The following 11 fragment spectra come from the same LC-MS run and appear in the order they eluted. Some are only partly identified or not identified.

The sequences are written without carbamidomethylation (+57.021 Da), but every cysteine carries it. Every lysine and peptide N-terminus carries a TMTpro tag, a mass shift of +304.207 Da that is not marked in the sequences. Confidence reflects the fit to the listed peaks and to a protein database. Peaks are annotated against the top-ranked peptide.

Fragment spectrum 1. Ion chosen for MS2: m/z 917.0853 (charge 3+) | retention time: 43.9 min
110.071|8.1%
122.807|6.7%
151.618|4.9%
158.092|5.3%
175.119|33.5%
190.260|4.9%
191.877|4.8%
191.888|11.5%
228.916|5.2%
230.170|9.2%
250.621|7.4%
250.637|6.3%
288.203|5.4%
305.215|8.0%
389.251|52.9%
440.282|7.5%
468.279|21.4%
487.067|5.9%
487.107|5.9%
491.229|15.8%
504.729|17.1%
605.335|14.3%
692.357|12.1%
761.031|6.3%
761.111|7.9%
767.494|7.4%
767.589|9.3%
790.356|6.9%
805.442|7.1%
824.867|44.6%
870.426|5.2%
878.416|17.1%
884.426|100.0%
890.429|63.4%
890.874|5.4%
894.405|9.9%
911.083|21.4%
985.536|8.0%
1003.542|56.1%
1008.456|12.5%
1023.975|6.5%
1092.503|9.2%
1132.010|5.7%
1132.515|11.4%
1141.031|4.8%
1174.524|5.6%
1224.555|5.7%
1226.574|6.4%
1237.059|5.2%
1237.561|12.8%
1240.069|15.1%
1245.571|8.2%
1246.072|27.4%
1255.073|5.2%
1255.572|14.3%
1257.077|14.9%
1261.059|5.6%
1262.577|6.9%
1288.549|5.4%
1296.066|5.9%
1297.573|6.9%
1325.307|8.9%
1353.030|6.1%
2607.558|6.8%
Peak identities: y1 +R 175.119; y2 +L 288.203; y3 +T 389.251; y6 +STD 692.357; y7 +L 805.442; y9 +PT 1003.542; b1 +Y 468.279; b2 +H 605.335; b4 +CE 894.405; b5 +N 1008.456; b5++ 504.729; b10++ 790.356; y1-NH3 158.092; y9-H2O 985.536; y19-H3PO4++ 1092.503; b8-H2O 1245.571; b11-H3PO4++ 824.867; b15-H3PO4++ 1023.975; b17-H3PO4++ 1132.010; a1 440.282; parent-H3PO4+++ 884.426; parent-H2O+++ 911.083; imm H 110.071; whole tag 305.215; b17-H3PO4++ isotope 1132.515
Peptide matches:
1) YHCENPASCRS[Phospho]PTLSTDTLR	near certain, 98%

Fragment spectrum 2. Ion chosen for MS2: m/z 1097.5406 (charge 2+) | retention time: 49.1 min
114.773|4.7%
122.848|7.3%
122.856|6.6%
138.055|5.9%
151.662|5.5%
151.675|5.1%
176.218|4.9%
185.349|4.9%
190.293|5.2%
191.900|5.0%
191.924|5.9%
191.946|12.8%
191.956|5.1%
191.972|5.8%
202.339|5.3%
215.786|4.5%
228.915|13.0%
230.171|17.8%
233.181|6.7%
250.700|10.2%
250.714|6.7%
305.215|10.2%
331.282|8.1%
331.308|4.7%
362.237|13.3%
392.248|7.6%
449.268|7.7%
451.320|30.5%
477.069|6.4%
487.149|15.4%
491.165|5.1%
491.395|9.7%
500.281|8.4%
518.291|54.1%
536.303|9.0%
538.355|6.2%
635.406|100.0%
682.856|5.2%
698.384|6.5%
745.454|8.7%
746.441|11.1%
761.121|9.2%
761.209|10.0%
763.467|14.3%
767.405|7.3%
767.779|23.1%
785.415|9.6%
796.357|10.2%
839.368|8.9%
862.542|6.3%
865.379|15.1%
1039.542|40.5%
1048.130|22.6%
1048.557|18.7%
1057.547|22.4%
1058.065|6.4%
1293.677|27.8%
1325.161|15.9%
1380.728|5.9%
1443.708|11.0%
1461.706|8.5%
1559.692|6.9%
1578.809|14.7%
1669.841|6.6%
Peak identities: y1 +K 451.320; y2 +S 538.355; y3 +P 635.406; y4 +Q 763.467; y5 +V 862.542; y9 1293.677; y10 +S 1380.728; y12 +PT 1578.809; b1 +G 362.237; b2 +S 449.268; b12 1559.692; y4-H2O 745.454; y4-NH3 746.441; b3-H3PO4 518.291; b5-H2O 796.357; b12-H3PO4 1461.706; parent-H3PO4++ 1048.557; whole tag 305.215
Peptide matches:
1) GSS[Phospho]PTSPCSSVQPSK	very likely, 90%
2) GSSPT[Phospho]SPCSSVQPSK	long shot, 5%

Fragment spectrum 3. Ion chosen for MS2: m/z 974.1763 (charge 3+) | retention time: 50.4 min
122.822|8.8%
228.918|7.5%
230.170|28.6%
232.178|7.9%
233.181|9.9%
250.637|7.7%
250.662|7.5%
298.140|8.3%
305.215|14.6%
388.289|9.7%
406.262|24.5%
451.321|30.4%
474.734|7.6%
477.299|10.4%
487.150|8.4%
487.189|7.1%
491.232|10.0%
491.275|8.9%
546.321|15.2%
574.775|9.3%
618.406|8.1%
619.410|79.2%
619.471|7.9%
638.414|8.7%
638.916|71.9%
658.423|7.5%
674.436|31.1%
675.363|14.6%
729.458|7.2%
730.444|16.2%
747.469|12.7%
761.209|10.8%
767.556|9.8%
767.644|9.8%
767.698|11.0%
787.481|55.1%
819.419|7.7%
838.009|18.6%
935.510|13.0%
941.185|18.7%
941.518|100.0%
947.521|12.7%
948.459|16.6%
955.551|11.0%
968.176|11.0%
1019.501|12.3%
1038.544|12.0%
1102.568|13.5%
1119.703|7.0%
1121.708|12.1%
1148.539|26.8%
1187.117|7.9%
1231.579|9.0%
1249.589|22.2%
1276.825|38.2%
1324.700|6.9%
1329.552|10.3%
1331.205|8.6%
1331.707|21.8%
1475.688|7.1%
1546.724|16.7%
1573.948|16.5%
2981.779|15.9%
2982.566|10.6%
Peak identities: y1 +K 451.321; y3 +PA 619.410; y4 +Q 747.469; y6 +PK 1276.825; y6++ 638.916; y7++ +A 674.436; y9 +PE 1573.948; y9++ 787.481; y10++ +T 838.009; b1 +T 406.262; b2 +A 477.299; y4-H2O 729.458; y4-NH3 730.444; b3-H3PO4 546.321; b4-H3PO4 675.363; b6-H3PO4 819.419; b7-H3PO4 948.459; b8-H3PO4 1019.501; b9-H3PO4 1148.539; b10-H3PO4 1249.589; b10-H2O 1329.552; b12-H3PO4 1475.688; b13-H3PO4 1546.724; b15-H3PO4++ 1038.544; b16-H3PO4++ 1102.568; parent-H3PO4+++ 941.518; parent-H2O+++ 968.176; internal-PEA 298.140; internal-PKQ 658.423; internal-PEAPKQ 955.551; whole tag 305.215
Peptide matches:
1) TAS[Phospho]EGSEAETPEAPKQPAK	very likely, 85%
2) TASEGS[Phospho]EAETPEAPKQPAK	long shot, 15%

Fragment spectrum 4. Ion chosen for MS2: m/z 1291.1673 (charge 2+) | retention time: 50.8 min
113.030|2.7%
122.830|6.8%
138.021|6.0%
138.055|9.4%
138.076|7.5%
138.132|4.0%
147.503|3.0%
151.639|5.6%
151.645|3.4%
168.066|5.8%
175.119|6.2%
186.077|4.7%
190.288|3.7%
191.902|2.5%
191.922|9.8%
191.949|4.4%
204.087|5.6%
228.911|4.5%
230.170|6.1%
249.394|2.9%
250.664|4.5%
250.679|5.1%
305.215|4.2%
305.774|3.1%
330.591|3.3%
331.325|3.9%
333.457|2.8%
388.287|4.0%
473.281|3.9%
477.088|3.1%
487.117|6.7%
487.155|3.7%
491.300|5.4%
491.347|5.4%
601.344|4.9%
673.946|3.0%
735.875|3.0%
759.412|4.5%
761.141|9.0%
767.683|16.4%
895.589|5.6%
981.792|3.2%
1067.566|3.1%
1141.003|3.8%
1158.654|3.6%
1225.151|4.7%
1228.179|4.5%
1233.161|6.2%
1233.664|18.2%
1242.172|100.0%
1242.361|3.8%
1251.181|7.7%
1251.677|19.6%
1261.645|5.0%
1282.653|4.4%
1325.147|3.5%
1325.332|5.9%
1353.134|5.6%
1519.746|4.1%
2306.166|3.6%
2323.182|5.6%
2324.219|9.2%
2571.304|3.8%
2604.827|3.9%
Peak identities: y1 +R 175.119; y4 +GLQ 473.281; y6 +GA 601.344; y8 +AS 759.412; y13 1261.645; y15 +EE 1519.746; b3 +SAK 895.589; parent-H3PO4++ 1242.172; parent-NH3++ 1282.653; whole tag 305.215
Peptide matches:
1) SAKS[Phospho]EESLSSQASGAGLQR	likely, 80%
2) S[Phospho]AKSEESLSSQASGAGLQR	long shot, 5%
3) other	long shot, 15%

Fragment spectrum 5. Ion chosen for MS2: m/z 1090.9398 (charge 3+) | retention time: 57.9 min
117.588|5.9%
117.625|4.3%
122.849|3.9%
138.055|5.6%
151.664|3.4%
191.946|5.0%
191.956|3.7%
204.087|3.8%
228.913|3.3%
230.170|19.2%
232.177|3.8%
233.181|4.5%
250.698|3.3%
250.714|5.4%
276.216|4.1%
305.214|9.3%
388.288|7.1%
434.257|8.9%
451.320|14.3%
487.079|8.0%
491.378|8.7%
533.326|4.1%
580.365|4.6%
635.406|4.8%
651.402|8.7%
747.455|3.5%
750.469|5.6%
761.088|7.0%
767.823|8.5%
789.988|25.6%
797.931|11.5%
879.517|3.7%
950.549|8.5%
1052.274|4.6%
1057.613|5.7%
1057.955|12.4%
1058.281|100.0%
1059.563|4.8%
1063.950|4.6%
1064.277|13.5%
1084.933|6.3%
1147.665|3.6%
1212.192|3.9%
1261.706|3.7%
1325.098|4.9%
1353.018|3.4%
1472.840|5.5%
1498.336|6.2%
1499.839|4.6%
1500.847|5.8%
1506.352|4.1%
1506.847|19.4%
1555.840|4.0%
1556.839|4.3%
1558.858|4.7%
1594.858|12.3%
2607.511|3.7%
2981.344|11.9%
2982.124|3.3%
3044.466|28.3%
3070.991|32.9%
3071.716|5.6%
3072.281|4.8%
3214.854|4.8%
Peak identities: y1 +K 451.320; y2 +E 580.365; y3 +A 651.402; y4 +V 750.469; y5 +E 879.517; y6 +A 950.549; y9++ +PVK 789.988; b1 +E 434.257; b2 +V 533.326; b9-H3PO4 1594.858; b9-H3PO4++ 797.931; b13-H3PO4++ 1147.665; b14-H3PO4++ 1212.192; b15-H3PO4++ 1261.706; parent-H3PO4+++ 1058.281; parent-H2O+++ 1084.933; whole tag 305.214
Peptide matches:
1) EVSSKEEQS[Phospho]PVKAEVAEK	likely, 75%
2) EVS[Phospho]SKEEQSPVKAEVAEK	long shot, 10%
3) EVSS[Phospho]KEEQSPVKAEVAEK	long shot, 10%

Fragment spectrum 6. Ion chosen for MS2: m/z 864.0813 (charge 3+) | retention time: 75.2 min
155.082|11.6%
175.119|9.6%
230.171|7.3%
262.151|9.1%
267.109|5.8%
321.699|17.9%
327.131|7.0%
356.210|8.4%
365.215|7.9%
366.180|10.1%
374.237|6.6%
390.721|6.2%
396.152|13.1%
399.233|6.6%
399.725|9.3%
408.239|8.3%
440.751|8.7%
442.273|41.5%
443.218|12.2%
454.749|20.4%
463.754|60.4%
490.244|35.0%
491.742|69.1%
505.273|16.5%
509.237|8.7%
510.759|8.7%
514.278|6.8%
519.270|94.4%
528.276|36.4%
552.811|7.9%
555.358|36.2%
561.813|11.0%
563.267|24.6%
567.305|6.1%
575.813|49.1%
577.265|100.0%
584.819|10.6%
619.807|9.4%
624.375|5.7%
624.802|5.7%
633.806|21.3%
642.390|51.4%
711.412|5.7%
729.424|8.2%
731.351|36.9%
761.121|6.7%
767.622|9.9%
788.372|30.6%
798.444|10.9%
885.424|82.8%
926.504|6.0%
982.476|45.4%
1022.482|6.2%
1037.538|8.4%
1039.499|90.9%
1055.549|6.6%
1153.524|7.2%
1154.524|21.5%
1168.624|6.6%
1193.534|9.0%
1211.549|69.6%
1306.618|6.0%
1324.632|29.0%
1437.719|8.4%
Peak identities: y1 +R 175.119; y2 +S 262.151; y4 +PM 490.244; y7 +PGS 731.351; y7++ 366.180; y8 +G 788.372; y9 +P 885.424; y9++ 443.218; y10 +P 982.476; y10++ 491.742; y11 +G 1039.499; y12 +D 1154.524; y13 +G 1211.549; y14 +L 1324.632; y15 +L 1437.719; b1 +H 442.273; b2 +I 555.358; b3 +S 642.390; b3++ 321.699; b4 +S 729.424; b4++ 365.215; b7 +S[Phospho]QE 1153.524; b8++ +L 633.806; y11-NH3 1022.482; y13-H2O 1193.534; y14-H2O 1306.618; b3-H2O 624.375; b4-H2O 711.412; b4-H2O++ 356.210; b5-H3PO4 798.444; b5-H3PO4++ 399.725; b6-H3PO4 926.504; b6-H3PO4++ 463.754; b7-H3PO4 1055.549; b7-H3PO4++ 528.276; b8-H3PO4 1168.624; b8-H3PO4++ 584.819; b8-H2O++ 624.802; internal-GP 155.082; internal-GDGP 327.131
Peptide matches:
1) HISSS[Phospho]QELLGDGPPGPGSPMSR	very likely, 95%

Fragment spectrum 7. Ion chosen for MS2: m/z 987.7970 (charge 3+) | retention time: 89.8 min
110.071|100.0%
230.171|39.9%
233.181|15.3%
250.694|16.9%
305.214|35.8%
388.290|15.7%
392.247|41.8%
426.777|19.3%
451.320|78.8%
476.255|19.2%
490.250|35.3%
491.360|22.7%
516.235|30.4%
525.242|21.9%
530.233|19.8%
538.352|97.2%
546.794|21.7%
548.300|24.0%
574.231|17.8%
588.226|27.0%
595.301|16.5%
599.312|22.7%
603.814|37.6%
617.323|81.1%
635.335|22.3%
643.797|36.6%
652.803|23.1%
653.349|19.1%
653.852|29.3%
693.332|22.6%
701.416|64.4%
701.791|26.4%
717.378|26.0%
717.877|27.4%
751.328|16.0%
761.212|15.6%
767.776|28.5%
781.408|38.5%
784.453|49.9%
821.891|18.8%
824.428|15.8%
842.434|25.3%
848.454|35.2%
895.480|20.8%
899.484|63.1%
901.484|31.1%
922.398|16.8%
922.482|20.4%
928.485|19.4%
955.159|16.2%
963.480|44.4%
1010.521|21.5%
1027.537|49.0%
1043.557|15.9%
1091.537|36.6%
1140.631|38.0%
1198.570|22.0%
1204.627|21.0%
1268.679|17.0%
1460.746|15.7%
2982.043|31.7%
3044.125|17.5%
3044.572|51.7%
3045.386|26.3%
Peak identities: y1 +K 451.320; y2 +S 538.352; y3 +Y 701.416; y4 +M[Oxidation] 848.454; y5 +D 963.480; y6 +Q 1091.537; y7 +L 1204.627; y9 +QQ 1460.746; b1 +S 392.247; b7++ 588.226; b9++ +LN 701.791; b10++ +V 751.328; y4-CH4SO 784.453; y5-CH4SO 899.484; y6-CH4SO 1027.537; y7-CH4SO 1140.631; y8-CH4SO 1268.679; b3-H3PO4 548.300; b9-H3PO4++ 652.803; imm H 110.071; whole tag 305.214
Peptide matches:
1) SSS[Phospho]S[Phospho]PQHLNVQQLQDM[Oxidation]YSK	likely, 65%
2) SS[Phospho]SS[Phospho]PQHLNVQQLQDM[Oxidation]YSK	long shot, 30%

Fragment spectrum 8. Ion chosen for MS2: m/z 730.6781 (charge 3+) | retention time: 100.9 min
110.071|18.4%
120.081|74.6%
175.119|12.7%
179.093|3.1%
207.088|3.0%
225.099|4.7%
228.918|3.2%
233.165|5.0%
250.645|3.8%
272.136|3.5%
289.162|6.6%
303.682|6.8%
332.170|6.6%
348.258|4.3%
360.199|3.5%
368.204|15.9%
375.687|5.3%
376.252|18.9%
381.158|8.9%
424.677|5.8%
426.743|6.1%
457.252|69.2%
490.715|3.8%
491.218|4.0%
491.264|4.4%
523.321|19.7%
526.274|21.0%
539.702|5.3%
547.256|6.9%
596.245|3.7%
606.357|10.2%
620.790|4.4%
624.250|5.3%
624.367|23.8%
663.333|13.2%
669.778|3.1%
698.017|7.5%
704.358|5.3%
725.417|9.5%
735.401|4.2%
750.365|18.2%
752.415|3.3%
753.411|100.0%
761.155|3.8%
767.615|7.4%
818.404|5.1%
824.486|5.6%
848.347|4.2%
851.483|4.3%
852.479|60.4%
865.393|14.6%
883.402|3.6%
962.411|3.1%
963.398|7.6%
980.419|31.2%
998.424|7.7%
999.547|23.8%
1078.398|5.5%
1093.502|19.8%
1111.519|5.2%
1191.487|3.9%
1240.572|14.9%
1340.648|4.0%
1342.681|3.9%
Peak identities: y1 +R 175.119; y2 +N 289.162; y3 +A 360.199; y4 +P 457.252; y5 +S[Phospho] 624.250; y6++ +H 381.158; y7 +S 848.347; y7++ 424.677; y9 +DD 1078.398; y9++ 539.702; y10 +L 1191.487; y10++ 596.245; y11++ +F 669.778; b1 +A 376.252; b2 +F 523.321; b3 +T 624.367; b4 +E 753.411; b5 +V 852.479; b6 +F 999.547; b9 +LDD 1342.681; y2-NH3 272.136; y5-H3PO4 526.274; y6-H3PO4 663.333; y6-H3PO4++ 332.170; y7-H3PO4 750.365; y7-H3PO4++ 375.687; y8-H3PO4 865.393; y9-H3PO4 980.419; y9-H3PO4++ 490.715; y10-H3PO4 1093.502; y10-H3PO4++ 547.256; y11-H3PO4 1240.572; y11-H3PO4++ 620.790; b3-H2O 606.357; b4-H2O 735.401; b12-H3PO4++ 818.404; a1 348.258; a4 725.417; a5 824.486; parent-H3PO4+++ 698.017; internal-SH-H2O 207.088; internal-SH 225.099; internal-FLDD 491.218; imm H 110.071; imm F 120.081
Peptide matches:
1) AFTEVFLDDSHS[Phospho]PANR	near certain, 99%

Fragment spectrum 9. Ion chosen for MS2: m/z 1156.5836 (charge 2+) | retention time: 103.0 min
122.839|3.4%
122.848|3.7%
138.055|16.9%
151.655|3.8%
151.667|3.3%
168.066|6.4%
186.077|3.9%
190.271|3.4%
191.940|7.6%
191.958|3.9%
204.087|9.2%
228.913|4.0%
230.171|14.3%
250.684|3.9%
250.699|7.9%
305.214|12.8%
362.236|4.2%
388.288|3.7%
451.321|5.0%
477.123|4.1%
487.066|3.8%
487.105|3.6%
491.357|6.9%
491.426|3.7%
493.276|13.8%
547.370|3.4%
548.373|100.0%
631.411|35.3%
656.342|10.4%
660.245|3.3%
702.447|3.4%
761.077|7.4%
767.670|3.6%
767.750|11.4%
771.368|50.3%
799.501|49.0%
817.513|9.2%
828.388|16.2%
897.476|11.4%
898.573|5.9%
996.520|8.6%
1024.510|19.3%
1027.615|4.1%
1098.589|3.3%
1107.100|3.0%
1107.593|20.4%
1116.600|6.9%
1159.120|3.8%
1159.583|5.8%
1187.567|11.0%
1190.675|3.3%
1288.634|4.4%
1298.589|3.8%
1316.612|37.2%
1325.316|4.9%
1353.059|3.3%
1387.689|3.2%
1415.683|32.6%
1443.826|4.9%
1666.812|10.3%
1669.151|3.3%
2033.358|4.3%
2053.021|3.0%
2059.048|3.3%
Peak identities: y1 +K 451.321; y2 +P 548.373; y5 +PAT[Phospho] 897.476; b1 +G 362.236; b2 +M 493.276; b3 +Y 656.342; b4 +D 771.368; b5 +G 828.388; b7 +PV 1024.510; b8 +Y 1187.567; b9 +E 1316.612; b10 +V 1415.683; y3-H3PO4 631.411; y4-H3PO4 702.447; y5-H3PO4 799.501; y6-H3PO4 898.573; y7-H3PO4 1027.615; y8-H3PO4 1190.675; y11-H3PO4 1443.826; b13-H3PO4 1666.812; a7 996.520; a8 1159.583; a10 1387.689; parent-H3PO4++ 1107.593; whole tag 305.214
Peptide matches:
1) GMYDGPVYEVPAT[Phospho]PK	near certain, 99%

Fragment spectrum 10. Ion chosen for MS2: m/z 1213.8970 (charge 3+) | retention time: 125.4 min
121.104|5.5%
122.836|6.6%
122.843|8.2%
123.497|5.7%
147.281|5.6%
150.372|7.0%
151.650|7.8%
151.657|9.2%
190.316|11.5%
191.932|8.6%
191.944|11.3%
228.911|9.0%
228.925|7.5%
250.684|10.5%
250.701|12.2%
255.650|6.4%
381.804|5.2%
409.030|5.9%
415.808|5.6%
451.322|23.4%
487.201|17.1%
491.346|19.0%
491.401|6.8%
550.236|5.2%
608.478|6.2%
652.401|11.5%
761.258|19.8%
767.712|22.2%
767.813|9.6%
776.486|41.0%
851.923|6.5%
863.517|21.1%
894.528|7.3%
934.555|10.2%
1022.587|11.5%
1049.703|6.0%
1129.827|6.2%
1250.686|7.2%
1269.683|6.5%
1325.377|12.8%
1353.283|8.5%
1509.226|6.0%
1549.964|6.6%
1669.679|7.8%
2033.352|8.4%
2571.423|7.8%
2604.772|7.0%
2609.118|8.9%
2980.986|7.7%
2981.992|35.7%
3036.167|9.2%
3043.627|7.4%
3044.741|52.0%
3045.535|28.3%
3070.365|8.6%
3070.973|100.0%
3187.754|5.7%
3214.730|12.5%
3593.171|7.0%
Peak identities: y1 +K 451.322; y4 +PEV 776.486; y5 +S 863.517; y6 +A 934.555; b3 +SLF 652.401; b5 +LE 894.528; b6 +Q 1022.587
Peptide matches:
1) SLFLEQS[Phospho]SAGQYTNSDEEDGYASPEVK	long shot, 35%
2) SLFLEQSS[Phospho]AGQYTNSDEEDGYASPEVK	long shot, 25%
3) SLFLEQSSAGQY[Phospho]TNSDEEDGYASPEVK	long shot, 10%
4) SLFLEQSSAGQYTNS[Phospho]DEEDGYASPEVK	long shot, 10%
5) other	long shot, 20%

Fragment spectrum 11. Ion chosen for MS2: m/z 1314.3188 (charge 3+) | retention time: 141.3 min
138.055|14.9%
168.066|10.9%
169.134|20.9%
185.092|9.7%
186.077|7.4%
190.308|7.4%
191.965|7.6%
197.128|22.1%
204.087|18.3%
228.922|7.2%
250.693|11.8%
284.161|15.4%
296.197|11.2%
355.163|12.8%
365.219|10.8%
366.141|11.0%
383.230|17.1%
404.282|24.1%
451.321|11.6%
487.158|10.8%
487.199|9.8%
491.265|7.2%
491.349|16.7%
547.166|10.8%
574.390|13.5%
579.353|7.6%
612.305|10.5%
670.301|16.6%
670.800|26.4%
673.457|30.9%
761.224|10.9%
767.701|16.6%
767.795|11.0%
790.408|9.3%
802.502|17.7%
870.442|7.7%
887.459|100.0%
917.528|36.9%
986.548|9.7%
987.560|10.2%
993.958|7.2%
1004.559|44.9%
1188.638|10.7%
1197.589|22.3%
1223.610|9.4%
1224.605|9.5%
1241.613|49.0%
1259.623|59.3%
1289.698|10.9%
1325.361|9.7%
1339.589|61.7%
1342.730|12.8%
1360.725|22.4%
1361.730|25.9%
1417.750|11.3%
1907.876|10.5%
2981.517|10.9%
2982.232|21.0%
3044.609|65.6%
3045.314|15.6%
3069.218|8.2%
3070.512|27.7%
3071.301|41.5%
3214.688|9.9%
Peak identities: y8 790.408; y9 +P 887.459; y13 1339.589; y13++ 670.301; b1 +V 404.282; b3 +GL 574.390; b4 +V 673.457; b5 +E 802.502; b6 +D 917.528; b7 +S 1004.559; b9 +PS 1188.638; b10 +T 1289.698; b11 +A 1360.725; b12 +G 1417.750; y9-NH3 870.442; y13-H3PO4 1241.613; b7-H2O 986.548; b11-H2O 1342.730; internal-PV-CO 169.134; internal-SP 185.092; internal-PV 197.128; internal-SPV 284.161; internal-PVV 296.197; internal-SPVV 383.230; y13++ isotope 670.800; b7-H2O isotope 987.560; b11 isotope 1361.730
Peptide matches:
1) VGLVEDSPSTAGDGDDSPVVSLTVPSTS[Phospho]PPSSSGLSR	likely, 70%
2) VGLVEDSPSTAGDGDDSPVVSLTVPST[Phospho]SPPSSSGLSR	long shot, 10%
3) VGLVEDSPSTAGDGDDSPVVSLTVPS[Phospho]TSPPSSSGLSR	long shot, 5%

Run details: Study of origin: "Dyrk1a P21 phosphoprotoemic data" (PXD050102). Sample from Mus musculus. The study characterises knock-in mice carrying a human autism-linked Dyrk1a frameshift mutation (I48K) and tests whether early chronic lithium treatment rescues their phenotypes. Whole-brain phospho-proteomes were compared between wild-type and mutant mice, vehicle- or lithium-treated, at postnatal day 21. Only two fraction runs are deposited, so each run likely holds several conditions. Sample conditions: material: whole brain; time: postnatal day 21; extract: phosphopeptide immunoaffinity enrichment. Digestion was done with trypsin. Instrument = Orbitrap Fusion; fragmentation = HCD.